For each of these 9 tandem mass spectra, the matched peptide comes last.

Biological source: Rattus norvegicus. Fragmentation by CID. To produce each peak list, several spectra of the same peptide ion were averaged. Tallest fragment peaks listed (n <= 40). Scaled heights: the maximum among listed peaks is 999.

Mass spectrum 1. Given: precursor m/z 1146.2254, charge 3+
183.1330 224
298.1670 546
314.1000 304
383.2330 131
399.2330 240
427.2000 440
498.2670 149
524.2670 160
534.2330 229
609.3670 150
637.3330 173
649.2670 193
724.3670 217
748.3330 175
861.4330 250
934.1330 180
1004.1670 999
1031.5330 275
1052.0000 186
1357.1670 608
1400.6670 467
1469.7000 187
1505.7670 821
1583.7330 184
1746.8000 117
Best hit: C[Pyro-carbamidomethyl]GLLPISPEALSLGEVAYHDYHGILVDEEEK
Confidence in the match: 90%
Interpreted peaks: 534.23: y4, 649.27: y5 +D, 748.33: y6 +V, 861.43: y7 +L, 1031.53: y9 +GI, 1583.73: y13, 1746.80: y14 +Y, 1052.00: y18++, 1357.17: y24++, 1400.67: y25++ +S, 1505.77: y27++ +PI, 427.20: b4, 524.27: b5 +P, 637.33: b6 +I, 724.37: b7 +S

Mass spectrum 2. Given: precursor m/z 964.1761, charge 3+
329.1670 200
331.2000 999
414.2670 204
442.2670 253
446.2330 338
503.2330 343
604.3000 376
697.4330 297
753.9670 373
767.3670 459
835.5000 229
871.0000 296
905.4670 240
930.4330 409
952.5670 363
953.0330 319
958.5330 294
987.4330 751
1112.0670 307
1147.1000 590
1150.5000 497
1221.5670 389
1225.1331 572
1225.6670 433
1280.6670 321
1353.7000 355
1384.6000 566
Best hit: IASGLGVAWIIGRVLYAYGYYTGDPSK
Confidence in the match: 99%
Interpreted peaks: 331.20: y3 +PSK, 446.23: y4 +D, 503.23: y5 +G, 604.30: y6 +T, 767.37: y7 +Y, 930.43: y8 +Y, 987.43: y9 +G, 1150.50: y10 +Y, 1221.57: y11 +A, 1384.60: y12 +Y, 905.47: y16++, 1147.10: y20++, 1225.13: y22++ +GV, 1353.70: y25++ +SGL, 442.27: b5, 697.43: b14++, 753.97: b15++ +L, 835.50: b16++ +Y, 871.00: b17++ +A, 952.57: b18++ +Y, 1280.67: b24++, 958.53: prec-NH3+++

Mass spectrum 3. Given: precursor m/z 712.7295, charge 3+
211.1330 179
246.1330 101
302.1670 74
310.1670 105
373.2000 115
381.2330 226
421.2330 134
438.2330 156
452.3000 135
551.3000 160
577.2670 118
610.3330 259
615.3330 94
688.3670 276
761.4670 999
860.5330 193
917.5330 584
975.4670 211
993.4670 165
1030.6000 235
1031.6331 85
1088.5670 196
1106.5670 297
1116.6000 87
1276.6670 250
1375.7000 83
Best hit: FGPFQSLESLIGVPLIQYK
Confidence in the match: 99%
Interpreted peaks: 310.17: y2 +YK, 438.23: y3 +Q, 551.30: y4 +I, 761.47: y6 +PL, 381.23: y6++, 860.53: y7 +V, 917.53: y8 +G, 1030.60: y9 +I, 577.27: b5, 993.47: b9, 1106.57: b10 +L, 1276.67: b12 +IG, 1375.70: b13 +V, 975.47: b9-H2O, 1088.57: b10-H2O

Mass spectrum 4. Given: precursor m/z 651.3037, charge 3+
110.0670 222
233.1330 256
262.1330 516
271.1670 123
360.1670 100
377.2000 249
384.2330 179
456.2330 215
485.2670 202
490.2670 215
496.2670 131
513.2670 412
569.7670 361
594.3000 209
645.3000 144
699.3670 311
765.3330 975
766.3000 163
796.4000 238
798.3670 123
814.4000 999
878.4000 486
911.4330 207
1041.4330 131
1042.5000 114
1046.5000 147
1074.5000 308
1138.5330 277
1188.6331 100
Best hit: RNLEWDPYLDC[Carbamidomethyl]LDSR
Confidence in the match: 99%
Interpreted peaks: 490.27: y4, 765.33: y6 +DC[Carbamidomethyl], 878.40: y7 +L, 1041.43: y8 +Y, 1138.53: y9 +P, 569.77: y9++, 384.23: b3 +RNL, 513.27: b4 +E, 699.37: b5 +W, 814.40: b6 +D, 911.43: b7 +P, 456.23: b7++, 1074.50: b8 +Y, 594.30: b9++ +L, 360.17: y3-NH3, 496.27: b4-NH3, 796.40: b6-H2O, 1046.50: a8, 645.30: prec-H2O+++

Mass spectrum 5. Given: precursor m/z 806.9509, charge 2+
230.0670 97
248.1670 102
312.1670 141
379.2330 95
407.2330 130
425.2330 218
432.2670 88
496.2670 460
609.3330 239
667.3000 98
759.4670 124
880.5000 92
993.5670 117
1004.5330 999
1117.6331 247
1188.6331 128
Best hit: Q[Gln->pyro-Glu]LSIALPQEFAALTK
Confidence in the match: 90%
Interpreted peaks: 248.17: y2 +TK, 432.27: y4 +AL, 1004.53: y9, 1117.63: y10 +L, 1188.63: y11 +A, 312.17: b3 +Q[Gln->pyro-Glu]LS, 425.23: b4 +I, 496.27: b5 +A, 609.33: b6 +L, 407.23: b4-H2O

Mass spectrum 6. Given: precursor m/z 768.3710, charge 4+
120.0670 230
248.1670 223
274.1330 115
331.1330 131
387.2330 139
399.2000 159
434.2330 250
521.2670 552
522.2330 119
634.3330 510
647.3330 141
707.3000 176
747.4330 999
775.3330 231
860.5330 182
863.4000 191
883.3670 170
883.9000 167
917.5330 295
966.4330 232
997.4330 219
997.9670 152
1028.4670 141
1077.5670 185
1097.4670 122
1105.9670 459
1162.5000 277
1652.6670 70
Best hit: MPLGFTFSFPC[Carbamidomethyl]HQTNLDC[Carbamidomethyl]GILISWTK
Confidence in the match: 90%
Interpreted peaks: 434.23: y3 +WTK, 521.27: y4 +S, 634.33: y5 +I, 747.43: y6 +L, 860.53: y7 +I, 917.53: y8 +G, 1077.57: y9 +C[Carbamidomethyl], 399.20: b4, 647.33: b6 +FT, 1028.47: b9 +FSF, 883.37: b15++, 997.43: b17++ +LD, 1105.97: b19++ +C[Carbamidomethyl]G, 1162.50: b20++ +I, 863.40: b8-H2O, 1097.47: b19-NH3++, 331.13: internal-C[Carbamidomethyl]GI

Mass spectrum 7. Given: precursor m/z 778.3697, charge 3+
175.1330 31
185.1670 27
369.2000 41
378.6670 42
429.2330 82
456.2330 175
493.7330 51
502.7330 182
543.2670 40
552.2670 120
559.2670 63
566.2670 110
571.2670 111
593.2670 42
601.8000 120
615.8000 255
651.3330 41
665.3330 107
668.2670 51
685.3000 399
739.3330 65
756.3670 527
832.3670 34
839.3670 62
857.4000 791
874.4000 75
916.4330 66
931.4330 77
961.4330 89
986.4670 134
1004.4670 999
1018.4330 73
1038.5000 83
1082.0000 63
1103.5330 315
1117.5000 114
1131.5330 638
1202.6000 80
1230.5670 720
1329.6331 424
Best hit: GISPFHEYAEVVFTANDSGHR
Confidence in the match: 99%
Interpreted peaks: 369.20: y3 +GHR, 456.23: y4 +S, 571.27: y5 +D, 685.30: y6 +N, 756.37: y7 +A, 378.67: y7++, 857.40: y8 +T, 1004.47: y9 +F, 502.73: y9++, 1103.53: y10 +V, 552.27: y10++, 1202.60: y11 +V, 601.80: y11++, 916.43: y16++, 1038.50: y18++ +PF, 1082.00: y19++ +S, 931.43: b8, 1131.53: b10 +AE, 566.27: b10++, 1230.57: b11 +V, 615.80: b11++, 1329.63: b12 +V, 665.33: b12++, 668.27: y6-NH3, 739.33: y7-NH3, 839.37: y8-H2O, 986.47: y9-H2O, 493.73: y9-H2O++, 543.27: y10-H2O++

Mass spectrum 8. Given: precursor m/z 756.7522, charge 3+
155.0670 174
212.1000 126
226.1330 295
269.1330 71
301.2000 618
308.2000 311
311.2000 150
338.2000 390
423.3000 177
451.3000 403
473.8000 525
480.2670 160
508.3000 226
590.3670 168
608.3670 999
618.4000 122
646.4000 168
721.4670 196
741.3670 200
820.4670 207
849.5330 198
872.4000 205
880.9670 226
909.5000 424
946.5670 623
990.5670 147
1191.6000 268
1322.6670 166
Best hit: Q[Gln->pyro-Glu]ILLGPNTGLSGGMPGALPPLPGK
Confidence in the match: 90%
Interpreted peaks: 608.37: y6, 721.47: y7 +L, 849.53: y9 +GA, 946.57: y10 +P, 473.80: y10++, 880.97: y19++, 909.50: y20++ +G, 338.20: b3 +Q[Gln->pyro-Glu]IL, 451.30: b4 +L, 508.30: b5 +G, 820.47: b8 +PNT, 990.57: b10 +GL, 1191.60: b13 +SGG, 1322.67: b14 +M, 423.30: a4, 212.10: internal-PN, 308.20: internal-LPP

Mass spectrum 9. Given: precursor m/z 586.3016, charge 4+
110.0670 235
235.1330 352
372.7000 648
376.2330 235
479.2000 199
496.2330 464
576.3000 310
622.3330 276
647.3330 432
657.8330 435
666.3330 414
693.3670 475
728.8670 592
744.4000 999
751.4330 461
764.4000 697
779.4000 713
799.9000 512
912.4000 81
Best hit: RHSDVALPHTEAAAAAPAEATAGK
Confidence in the match: 99%
Interpreted peaks: 376.23: y4, 576.30: y6 +EA, 647.33: y7 +A, 744.40: y8 +P, 372.70: y8++, 496.23: b4, 666.33: b6 +VA, 779.40: b7 +L, 622.33: b11++, 657.83: b12++ +A, 693.37: b13++ +A, 728.87: b14++ +A, 764.40: b15++ +A, 799.90: b16++ +A, 479.20: b4-NH3, 751.43: a7